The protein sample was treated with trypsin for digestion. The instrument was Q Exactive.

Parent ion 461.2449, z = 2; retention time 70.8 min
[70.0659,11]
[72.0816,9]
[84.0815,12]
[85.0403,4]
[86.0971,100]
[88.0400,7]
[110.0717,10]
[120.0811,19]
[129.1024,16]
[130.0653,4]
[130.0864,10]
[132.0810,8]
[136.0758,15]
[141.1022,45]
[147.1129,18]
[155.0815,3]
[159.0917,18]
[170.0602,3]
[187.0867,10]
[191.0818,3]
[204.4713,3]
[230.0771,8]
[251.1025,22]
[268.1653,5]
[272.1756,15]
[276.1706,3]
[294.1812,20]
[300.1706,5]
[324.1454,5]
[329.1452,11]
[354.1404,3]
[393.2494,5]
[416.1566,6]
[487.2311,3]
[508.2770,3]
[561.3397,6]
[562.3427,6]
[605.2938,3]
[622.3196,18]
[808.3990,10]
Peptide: LWNDVFK
Confidence: 0.99
Modifications: none
Chemical formula: C45H64N10O11
Matched intensity: 66%
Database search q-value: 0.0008
Fragment assignments: 72.0816: V immonium, 84.0815: K-NH3 immonium, 86.0971: L/I immonium, 88.0400: D immonium, 120.0811: F immonium, 129.1024: y1-H2O, 130.0864: y1-NH3, 147.1129: y1, 159.0917: W immonium, 230.0771: ND internal, 272.1756: a2, 276.1706: y2-H2O, 294.1812: y2, 300.1706: b2, 329.1452: NDV internal, 393.2494: y3, 416.1566: WND internal, 508.2770: y4, 605.2938: y5-NH3, 622.3196: y5, 808.3990: y6